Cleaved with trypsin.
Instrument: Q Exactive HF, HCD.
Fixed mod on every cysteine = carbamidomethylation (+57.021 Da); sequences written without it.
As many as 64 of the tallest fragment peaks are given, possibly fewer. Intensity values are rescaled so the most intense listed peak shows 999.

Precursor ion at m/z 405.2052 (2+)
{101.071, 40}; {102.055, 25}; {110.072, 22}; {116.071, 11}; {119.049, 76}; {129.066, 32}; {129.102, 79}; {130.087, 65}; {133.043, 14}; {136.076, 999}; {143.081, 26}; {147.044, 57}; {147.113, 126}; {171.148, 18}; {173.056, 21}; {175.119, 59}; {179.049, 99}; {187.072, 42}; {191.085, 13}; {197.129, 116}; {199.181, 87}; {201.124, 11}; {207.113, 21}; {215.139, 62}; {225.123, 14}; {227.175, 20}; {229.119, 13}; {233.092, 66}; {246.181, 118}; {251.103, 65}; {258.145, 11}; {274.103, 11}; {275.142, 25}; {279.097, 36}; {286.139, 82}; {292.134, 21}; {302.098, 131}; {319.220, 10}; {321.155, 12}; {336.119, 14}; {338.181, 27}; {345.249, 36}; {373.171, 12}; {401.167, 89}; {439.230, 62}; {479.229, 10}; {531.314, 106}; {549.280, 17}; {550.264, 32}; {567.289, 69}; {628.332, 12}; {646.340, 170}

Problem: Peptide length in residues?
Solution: Peptide length = 7 residues.

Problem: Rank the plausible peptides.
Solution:
1. YDGEVVK [0.99]

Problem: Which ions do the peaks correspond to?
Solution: 102.055 imm(E) | 129.102 y(1)-H2O | 130.087 y(1)-NH3 | 136.076 imm(Y) | 147.113 y(1) | 173.056 internal DG | 187.072 internal GE | 201.124 internal EV-CO | 229.119 internal EV | 246.181 y(2) | 251.103 a(2) | 279.097 b(2) | 286.139 internal GEV | 302.098 internal DGE | 336.119 b(3) | 345.249 y(3) | 401.167 internal DGEV | 531.314 y(5) | 628.332 y(6)-H2O | 646.340 y(6)